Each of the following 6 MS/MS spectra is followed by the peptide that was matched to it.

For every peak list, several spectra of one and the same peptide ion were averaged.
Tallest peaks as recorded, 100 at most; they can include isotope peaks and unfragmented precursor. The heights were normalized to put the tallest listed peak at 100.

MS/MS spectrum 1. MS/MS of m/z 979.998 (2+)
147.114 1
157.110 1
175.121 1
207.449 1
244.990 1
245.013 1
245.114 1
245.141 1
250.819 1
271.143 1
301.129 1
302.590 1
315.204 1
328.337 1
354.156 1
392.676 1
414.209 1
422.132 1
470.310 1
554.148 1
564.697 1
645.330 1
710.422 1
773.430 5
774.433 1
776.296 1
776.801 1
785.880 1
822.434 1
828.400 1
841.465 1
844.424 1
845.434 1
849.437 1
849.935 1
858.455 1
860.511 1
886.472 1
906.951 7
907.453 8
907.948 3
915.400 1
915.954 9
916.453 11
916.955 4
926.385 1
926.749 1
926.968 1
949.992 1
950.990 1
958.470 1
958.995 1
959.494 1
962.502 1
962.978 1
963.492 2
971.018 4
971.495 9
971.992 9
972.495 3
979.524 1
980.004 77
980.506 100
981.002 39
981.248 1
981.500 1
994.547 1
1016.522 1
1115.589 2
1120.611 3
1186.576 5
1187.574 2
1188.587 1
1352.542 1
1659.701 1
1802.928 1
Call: RQEVTTEGGLDVAGQRDK (0.90)
Mods: none; Theoretical neutral mass: 1957.9817 Da; Explained intensity: 81%
Identified fragments:
y1 147.114
y2-NH3 245.114
b3 414.209
y7 773.430
y7 13C 774.433
b7 844.424
b7 13C 845.434
b16^2 849.437
b16^2 13C 849.935
b17^2 906.951
b17^2 13C 907.453
b17^2 13C2 907.948
b9 958.470
precursor-NH3^2 971.495
precursor-NH3^2 13C 971.992
precursor-NH3^2 13C2 972.495
precursor^2 980.004
precursor^2 13C 980.506
precursor^2 13C2 981.002
precursor^2 13C3 981.500
y11 1115.589
b11 1186.576
b11 13C 1187.574
b11 13C2 1188.587

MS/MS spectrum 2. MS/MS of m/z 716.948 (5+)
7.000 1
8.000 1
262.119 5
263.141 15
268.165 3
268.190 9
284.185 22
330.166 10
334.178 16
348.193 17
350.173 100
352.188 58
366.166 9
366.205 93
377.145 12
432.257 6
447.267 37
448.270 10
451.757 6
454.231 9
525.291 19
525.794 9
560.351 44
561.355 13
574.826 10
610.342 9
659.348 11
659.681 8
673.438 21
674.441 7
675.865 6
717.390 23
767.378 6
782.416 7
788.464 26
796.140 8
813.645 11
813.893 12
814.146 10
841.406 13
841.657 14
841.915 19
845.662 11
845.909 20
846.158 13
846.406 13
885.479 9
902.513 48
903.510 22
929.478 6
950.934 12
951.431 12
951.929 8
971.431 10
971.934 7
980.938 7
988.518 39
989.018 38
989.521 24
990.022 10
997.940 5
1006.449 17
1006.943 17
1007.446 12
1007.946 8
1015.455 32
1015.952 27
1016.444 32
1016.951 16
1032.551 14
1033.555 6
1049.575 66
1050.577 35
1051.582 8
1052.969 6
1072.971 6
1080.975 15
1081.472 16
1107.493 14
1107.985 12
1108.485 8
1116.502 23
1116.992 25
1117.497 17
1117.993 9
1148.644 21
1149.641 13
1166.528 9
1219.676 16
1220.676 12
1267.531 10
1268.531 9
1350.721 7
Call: SLEAN(+0.98)N(+0.98)GHDGTWIAHPGLADTAMAVFNDILGSRK (0.90)
Mods: deamidation on N5 and deamidation on N6; Theoretical neutral mass: 3579.7052 Da; Explained intensity: 44%
Identified fragments:
FN internal 262.119
PGL internal 268.165
b3 330.166
FND internal 377.145
y4 447.267
y4 13C 448.270
y8^2 451.757
PGLAD internal 454.231
y9^2 525.291
y9^2 13C 525.794
y5 560.351
y5 13C 561.355
y10^2 574.826
y11^2 610.342
y19^3 659.348
y19^3 13C 659.681
y6 673.438
y6 13C 674.441
y12^2 675.865
y7 788.464
y8-NH3 885.479
y8 902.513
y8 13C 903.510
y19^2 988.518
y19^2 13C 989.018
y19^2 13C2 989.521
y19^2 13C3 990.022
y9-NH3 1032.551
y9-NH3 13C 1033.555
y9 1049.575
y9 13C 1050.577
y9 13C2 1051.582
b22-NH3^2 1107.493
b22-NH3^2 13C 1107.985
b22-NH3^2 13C2 1108.485
y10 1148.644
y10 13C 1149.641
y11 1219.676
y11 13C 1220.676
y12 1350.721

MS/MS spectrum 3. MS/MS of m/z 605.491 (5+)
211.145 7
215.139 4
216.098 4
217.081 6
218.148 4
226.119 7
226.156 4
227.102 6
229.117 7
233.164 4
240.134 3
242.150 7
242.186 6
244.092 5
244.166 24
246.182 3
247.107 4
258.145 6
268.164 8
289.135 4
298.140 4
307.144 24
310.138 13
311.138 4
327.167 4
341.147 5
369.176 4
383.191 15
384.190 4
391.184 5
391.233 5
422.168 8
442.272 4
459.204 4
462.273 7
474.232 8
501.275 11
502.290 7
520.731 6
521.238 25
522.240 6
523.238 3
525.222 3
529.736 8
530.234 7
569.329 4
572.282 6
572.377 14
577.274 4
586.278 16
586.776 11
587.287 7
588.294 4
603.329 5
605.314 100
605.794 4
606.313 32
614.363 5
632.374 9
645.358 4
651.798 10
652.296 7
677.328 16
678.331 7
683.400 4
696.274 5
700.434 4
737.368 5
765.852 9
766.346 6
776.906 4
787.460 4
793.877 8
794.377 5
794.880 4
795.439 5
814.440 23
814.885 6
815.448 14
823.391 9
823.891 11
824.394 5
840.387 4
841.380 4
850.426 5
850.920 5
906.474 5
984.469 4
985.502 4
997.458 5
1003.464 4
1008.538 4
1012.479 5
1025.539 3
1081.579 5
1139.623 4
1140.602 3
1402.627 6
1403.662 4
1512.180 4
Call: RFDETGHSQIMVEPVADVTAYGVVDC(+57.02)K (0.90)
Mods: carbamidomethylation on C26; Theoretical neutral mass: 3022.4165 Da; Explained intensity: 29%
Identified fragments:
PVA internal 268.164
y2-H2O 289.135
y2 307.144
PVAD internal 383.191
PVAD internal 13C 384.190
b10^3 391.184
y3 422.168
b9-H2O^2 520.731
y4 521.238
y4 13C 522.240
y4 13C2 523.238
b9^2 529.736
b9^2 13C 530.234
b10-H2O^2 577.274
b10^2 586.278
b10^2 13C 586.776
b10^2 13C2 587.287
b11^2 651.798
b11^2 13C 652.296
y6 677.328
y6 13C 678.331
b13^2 765.852
b13^2 13C 766.346
y7 840.387
y7 13C 841.380
y9 1012.479

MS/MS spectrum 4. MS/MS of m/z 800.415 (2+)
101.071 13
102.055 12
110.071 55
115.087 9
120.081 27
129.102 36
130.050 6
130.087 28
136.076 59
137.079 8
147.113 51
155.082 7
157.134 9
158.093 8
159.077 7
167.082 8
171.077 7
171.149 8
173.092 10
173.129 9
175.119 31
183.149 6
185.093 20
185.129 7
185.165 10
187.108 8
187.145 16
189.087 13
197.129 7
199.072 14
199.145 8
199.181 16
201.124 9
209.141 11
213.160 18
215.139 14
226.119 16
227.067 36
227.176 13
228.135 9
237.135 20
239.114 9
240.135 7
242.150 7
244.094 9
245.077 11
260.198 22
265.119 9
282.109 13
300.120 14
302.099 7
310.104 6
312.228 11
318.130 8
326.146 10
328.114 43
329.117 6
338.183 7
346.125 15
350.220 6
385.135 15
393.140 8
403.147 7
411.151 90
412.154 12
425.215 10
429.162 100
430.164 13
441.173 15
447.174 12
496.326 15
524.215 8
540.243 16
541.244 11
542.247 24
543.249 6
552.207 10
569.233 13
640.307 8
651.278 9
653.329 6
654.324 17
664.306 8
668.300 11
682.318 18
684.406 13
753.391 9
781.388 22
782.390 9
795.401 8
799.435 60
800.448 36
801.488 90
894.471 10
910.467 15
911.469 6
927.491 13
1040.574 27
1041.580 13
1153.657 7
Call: (+42.01)-SDTTILQN(+0.98)STHVIK (0.99)
Mods: acetylation on the N-terminus and deamidation on N8; Theoretical neutral mass: 1598.8152 Da; Explained intensity: 39%
Identified fragments:
immonium Q 101.071
a1 102.055
immonium H 110.071
y1-H2O 129.102
b1 130.050
y1-NH3 130.087
y1 147.113
b2-H2O 227.067
b2 245.077
y2 260.198
a3 318.130
STH internal 326.146
b3-H2O 328.114
b3-H2O 13C 329.117
THV internal 338.183
b3 346.125
HVI internal 350.220
STHV internal 425.215
b4-H2O 429.162
b4-H2O 13C 430.164
N(+0.98)STH internal 441.173
b4 447.174
y4 496.326
b5-H2O 542.247
b5-H2O 13C 543.249
y6 684.406
y8-NH3 910.467
y8-NH3 13C 911.469
y8 927.491
y9 1040.574
y9 13C 1041.580
y10 1153.657

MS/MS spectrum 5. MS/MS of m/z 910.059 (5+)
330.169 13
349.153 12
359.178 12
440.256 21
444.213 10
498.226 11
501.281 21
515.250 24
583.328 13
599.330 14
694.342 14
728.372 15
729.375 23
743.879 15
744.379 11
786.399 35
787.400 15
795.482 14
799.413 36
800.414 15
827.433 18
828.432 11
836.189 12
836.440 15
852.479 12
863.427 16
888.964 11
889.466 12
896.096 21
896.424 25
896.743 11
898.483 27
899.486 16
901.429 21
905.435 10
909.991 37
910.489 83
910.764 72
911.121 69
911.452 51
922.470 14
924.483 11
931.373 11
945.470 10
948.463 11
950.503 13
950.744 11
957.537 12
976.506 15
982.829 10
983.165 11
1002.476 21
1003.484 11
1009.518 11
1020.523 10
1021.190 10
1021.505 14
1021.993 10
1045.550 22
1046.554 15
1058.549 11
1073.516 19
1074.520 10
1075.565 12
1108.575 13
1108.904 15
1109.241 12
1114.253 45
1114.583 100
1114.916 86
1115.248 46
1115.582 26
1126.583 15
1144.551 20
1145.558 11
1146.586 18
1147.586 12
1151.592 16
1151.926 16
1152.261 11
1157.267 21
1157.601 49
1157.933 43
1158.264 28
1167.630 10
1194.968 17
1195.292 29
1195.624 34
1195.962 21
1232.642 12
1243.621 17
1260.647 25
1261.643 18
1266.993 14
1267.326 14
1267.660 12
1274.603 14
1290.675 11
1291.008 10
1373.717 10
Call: SELNAYASQIEPALLIADRQHALFSGDDFLNTFVAEHSSIR (0.99)
Mods: none; Theoretical neutral mass: 4545.2565 Da; Explained intensity: 44%
Identified fragments:
b3 330.169
NAY internal 349.153
b4 444.213
b5-NH3 498.226
b5 515.250
y5 599.330
y6 728.372
y7 799.413
y7 13C 800.414
y8 898.483
y8 13C 899.486
y26^3 982.829
y26^3 13C 983.165
b28^3 1009.518
y27^3 1020.523
y18^2 1021.505
y18^2 13C 1021.993
y9 1045.550
y9 13C 1046.554
y30^3 1114.253
y30^3 13C 1114.583
y30^3 13C2 1114.916
y30^3 13C3 1115.248
y10 1146.586
y10 13C 1147.586
y31^3 1157.267
y31^3 13C 1157.601
y31^3 13C2 1157.933
y31^3 13C3 1158.264
y32^3 1194.968
y32^3 13C 1195.292
y32^3 13C2 1195.624
y32^3 13C3 1195.962
y11-NH3 1243.621
y11 1260.647
y11 13C 1261.643
y12 1373.717

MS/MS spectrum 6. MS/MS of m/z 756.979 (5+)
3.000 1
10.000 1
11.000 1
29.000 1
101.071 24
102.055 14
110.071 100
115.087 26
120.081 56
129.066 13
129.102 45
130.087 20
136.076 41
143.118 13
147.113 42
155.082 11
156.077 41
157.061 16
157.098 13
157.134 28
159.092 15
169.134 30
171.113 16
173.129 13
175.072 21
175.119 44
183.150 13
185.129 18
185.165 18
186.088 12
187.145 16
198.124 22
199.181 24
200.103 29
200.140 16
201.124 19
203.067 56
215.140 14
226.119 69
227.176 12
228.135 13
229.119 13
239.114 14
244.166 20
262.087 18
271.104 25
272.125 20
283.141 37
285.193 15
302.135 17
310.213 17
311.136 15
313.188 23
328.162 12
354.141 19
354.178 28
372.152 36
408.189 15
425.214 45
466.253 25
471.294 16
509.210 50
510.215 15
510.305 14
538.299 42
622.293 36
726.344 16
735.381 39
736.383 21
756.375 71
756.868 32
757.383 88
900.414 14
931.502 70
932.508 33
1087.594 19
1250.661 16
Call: SDVPQGAAILGAISGAHHVHQM(+15.99)AEHYGVPVILHTDH (0.90)
Mods: oxidation on M22; Theoretical neutral mass: 3779.8591 Da; Explained intensity: 48%
Identified fragments:
immonium Q 101.071
immonium E 102.055
immonium H 110.071
immonium Y 136.076
y1 156.077
a2 175.072
GAA internal 200.103
b2 203.067
y2 271.104
PQG internal 283.141
b3 302.135
PVI internal 310.213
GAAI internal 313.188
QGAA internal 328.162
y3-H2O 354.141
PQGA internal 354.178
y3 372.152
PQGAA internal 425.214
y8^2 466.253
y4 509.210
y4 13C 510.215
PQGAAI internal 538.299
y5 622.293
b8 726.344
y6 735.381
y6 13C 736.383
y8 931.502
y8 13C 932.508
y10 1087.594
y11 1250.661

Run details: Organism: Escherichia coli. The data were collected using HCD fragmentation.